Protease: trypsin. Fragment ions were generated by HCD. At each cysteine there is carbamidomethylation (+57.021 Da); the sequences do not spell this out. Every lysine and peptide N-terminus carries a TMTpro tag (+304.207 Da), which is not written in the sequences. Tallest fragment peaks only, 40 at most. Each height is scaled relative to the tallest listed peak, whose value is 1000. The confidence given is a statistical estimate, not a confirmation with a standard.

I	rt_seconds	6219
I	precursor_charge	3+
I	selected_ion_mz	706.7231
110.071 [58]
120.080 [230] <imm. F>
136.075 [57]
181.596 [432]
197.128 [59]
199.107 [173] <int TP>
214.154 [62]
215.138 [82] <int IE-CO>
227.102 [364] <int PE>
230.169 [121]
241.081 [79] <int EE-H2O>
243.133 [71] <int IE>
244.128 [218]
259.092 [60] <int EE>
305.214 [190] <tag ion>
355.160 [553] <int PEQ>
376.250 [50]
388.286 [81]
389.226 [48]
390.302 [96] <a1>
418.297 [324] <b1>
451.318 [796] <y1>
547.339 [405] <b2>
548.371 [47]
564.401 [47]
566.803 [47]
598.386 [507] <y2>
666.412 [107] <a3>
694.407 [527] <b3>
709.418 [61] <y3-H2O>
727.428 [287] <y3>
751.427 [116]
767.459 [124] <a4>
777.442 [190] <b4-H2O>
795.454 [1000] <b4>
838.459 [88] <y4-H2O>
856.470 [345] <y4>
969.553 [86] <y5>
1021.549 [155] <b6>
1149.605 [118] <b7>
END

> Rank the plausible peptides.
#1 IEFTPEQIEEFK | confident